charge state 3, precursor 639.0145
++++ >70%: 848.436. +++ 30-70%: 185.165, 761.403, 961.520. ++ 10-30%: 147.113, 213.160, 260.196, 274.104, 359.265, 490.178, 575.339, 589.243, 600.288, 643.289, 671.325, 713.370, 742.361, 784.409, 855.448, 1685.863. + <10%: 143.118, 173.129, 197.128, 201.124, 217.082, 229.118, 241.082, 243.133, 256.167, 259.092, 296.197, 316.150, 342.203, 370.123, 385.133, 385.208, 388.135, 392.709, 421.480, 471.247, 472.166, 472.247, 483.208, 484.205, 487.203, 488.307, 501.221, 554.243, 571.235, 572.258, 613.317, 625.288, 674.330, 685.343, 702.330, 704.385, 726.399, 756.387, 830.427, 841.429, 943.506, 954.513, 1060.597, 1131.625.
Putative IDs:
1) LVEEEIAAVLSGESEVLK (very strong, 99%)
PTMs: none
Calculated monoisotopic mass: 1914.0197 Da
Error: +1.0 ppm
Share of listed intensity explained: 77%
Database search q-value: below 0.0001
Protein match: Z band alternatively spliced PDZ-motif protein 67, isoform G (Zasp67, Q9VT49)
Location: 220-237
Precursor neutral mass: 1914.022 Da
Explained peaks: 147.113 (y_1 +K); 260.196 (y_2 +L); 359.265 (y_3 +V); 488.307 (y_4 +E); 575.339 (y_5 +S); 704.385 (y_6 +E); 761.403 (y_7 +G); 848.436 (y_8 +S); 961.520 (y_9 +L); 1060.597 (y_10 +V); 1131.625 (y_11 +A); 213.160 (b_2 +LV); 342.203 (b_3 +E); 471.247 (b_4 +E); 600.288 (b_5 +E); 713.370 (b_6 +I); 784.409 (b_7 +A); 855.448 (b_8 +A); 954.513 (b_9 +V); 830.427 (y_8-H2O); 943.506 (y_9-H2O); 1685.863 (y_16-NH3); 185.165 (a_2); 173.129 (int(LS-CO)); 201.124 (int(LS)); 217.082 (int(ES)); 229.118 (int(VE)); 241.082 (int(EE-H2O)); 243.133 (int(EI)); 256.167 (int(IAA)); 259.092 (int(EE)); 274.104 (int(SGE)); 316.150 (int(SEV)); 370.123 (int(EEE-H2O)); 385.208 (int(EIAA)); 388.135 (int(EEE)); 487.203 (int(VEEE)); 501.221 (int(EEEI))

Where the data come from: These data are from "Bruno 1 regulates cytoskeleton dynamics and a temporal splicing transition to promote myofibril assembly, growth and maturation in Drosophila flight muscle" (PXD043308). Derived from Drosophila melanogaster. Experimental condition: material: flight muscle. Digested with trypsin. Instrument and fragmentation method: Q Exactive HF, HCD.